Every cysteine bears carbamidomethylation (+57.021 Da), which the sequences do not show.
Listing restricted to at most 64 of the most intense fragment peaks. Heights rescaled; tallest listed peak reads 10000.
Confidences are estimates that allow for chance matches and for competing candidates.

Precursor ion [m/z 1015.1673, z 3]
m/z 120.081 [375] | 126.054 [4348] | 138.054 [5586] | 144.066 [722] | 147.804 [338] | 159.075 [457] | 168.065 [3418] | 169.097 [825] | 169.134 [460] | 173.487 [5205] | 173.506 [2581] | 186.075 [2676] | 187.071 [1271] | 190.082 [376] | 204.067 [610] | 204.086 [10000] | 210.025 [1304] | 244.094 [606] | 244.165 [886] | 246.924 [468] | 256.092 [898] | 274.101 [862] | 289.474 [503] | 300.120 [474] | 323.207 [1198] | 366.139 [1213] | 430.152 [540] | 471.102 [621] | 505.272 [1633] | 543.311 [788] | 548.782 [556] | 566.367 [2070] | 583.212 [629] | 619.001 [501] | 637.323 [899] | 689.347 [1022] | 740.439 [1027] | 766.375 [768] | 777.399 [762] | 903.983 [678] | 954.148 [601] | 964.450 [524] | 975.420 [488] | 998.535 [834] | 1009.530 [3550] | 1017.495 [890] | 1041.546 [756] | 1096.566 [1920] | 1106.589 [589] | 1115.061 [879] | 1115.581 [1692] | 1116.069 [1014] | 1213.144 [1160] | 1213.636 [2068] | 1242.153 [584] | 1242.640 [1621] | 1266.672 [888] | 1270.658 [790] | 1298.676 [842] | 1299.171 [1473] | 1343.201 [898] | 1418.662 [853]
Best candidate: ADSSSGGGPVFSSTGILEQGLSPGDSSPPKPK
Chance of being right: 90%
Elemental formula: C130H207N35O49
Matched intensity: 32%
Bond coverage: 13 of 31
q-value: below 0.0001
Protein's organism: Mus musculus
Measured neutral mass: 3042.480 Da
Matched peaks:
| m/z | ion |
|---|---|
| 244.165 | y2 +PK |
| 566.367 | y5 +PPK |
| 740.439 | y7 +SS |
| 1009.530 | y10 +PGD |
| 505.272 | y10++ |
| 1096.566 | y11 +S |
| 548.782 | y11++ |
| 1266.672 | y13 +GL |
| 903.983 | y18++ |
| 1041.546 | y21++ +SST |
| 1115.061 | y22++ +F |
| 1213.144 | y24++ +PV |
| 1298.676 | y27++ +GGG |
| 187.071 | b2 +AD |
| 274.101 | b3 +S |
| 689.347 | y14-NH3++ |
| 256.092 | b3-H2O |
| 430.152 | b5-H2O |
| 159.075 | a2 |
| 323.207 | int PPK |
| 120.081 | immonium F |
| 1213.636 | y24++ 13C |
| 1299.171 | y27++ 13C |

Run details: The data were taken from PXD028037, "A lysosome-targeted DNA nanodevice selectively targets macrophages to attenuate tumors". The sample was obtained from Mus musculus. Enzyme: trypsin. Run on Orbitrap Fusion Lumos, fragmented with HCD.